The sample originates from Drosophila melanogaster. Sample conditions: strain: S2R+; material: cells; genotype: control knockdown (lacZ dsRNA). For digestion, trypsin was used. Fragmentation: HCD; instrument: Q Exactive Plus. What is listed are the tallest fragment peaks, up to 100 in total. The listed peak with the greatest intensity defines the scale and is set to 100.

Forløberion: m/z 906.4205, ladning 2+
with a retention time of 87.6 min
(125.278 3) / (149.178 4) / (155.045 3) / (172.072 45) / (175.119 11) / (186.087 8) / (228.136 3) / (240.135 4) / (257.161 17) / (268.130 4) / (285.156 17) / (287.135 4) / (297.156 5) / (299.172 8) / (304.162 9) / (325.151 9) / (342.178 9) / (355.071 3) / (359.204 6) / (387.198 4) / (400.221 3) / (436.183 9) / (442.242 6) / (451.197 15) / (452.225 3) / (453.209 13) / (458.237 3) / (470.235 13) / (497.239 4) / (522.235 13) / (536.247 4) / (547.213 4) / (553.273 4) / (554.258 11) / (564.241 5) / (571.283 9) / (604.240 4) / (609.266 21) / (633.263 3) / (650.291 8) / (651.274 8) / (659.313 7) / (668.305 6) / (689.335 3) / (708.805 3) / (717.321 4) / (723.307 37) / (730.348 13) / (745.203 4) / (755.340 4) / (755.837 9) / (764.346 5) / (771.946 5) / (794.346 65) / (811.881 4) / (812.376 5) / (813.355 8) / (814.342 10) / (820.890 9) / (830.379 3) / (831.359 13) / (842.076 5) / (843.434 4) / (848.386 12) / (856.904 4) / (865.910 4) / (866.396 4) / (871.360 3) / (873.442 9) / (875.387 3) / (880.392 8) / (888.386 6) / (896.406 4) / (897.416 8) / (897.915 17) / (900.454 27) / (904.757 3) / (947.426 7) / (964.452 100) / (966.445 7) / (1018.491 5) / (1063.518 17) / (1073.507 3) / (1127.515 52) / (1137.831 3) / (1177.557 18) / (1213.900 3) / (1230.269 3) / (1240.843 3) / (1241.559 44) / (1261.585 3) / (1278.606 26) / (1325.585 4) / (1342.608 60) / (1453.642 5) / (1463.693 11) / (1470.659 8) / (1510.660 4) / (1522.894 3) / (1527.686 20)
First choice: GNIGQTNYGLANSAM[+15.9949]ER (confident)
Modified residues: oxidation on M15 | Formula: C73H118N24O28S | Theoretical neutral mass: 1810.8268 Da | Error: -0.2 ppm | Share of listed intensity explained: 84% | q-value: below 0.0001 | Protein match: Fatty acid synthase (FASN1, B7Z001) | Location: 2056-2072 | Taxon: Drosophila melanogaster | Neutral mass: 1810.826 Da
Annotation: b2-NH3 (155.045); b2 (172.072); y1 (175.119); internal GQ (186.087); internal NI (228.136); a3 (257.161); b3-NH3 (268.130); b3 (285.156); y2-NH3 (287.135); internal IGQ (299.172); y2 (304.162); b4-NH3 (325.151); b4 (342.178); y3-CH4SO (387.198); internal IGQT (400.221); internal TNYG (436.183); a5 (442.242); y3 (451.197); b5-H2O (452.225); b5-NH3 (453.209); y4-CH4SO (458.237); b5 (470.235); y4 (522.235); b6-H2O (553.273); b6-NH3 (554.258); b6 (571.283); y5 (609.266); y6-CH4SO (659.313); b7-NH3 (668.305); y6 (723.307); y7-CH4SO (730.348); y14-H2O++ (755.340); y14-NH3++ (755.837); y14++ (764.346); y7 (794.346); y15-H2O++ (811.881); y15-NH3++ (812.376); y15++ (820.890); b8-H2O (830.379); b8-NH3 (831.359); y8-CH4SO (843.434); b8 (848.386); b9-NH3 (888.386); precursor-H2O++ (897.416); precursor-NH3++ (897.915); y9-CH4SO (900.454); y9-NH3 (947.426); y9 (964.452); b10 (1018.491); y10-CH4SO (1063.518); y10 (1127.515); y11-CH4SO (1177.557); y11 (1241.559); y12-CH4SO (1278.606); y12-NH3 (1325.585); y12 (1342.608); y13-NH3 (1453.642); y14-CH4SO (1463.693); y13 (1470.659); y14-NH3 (1510.660); y14 (1527.686)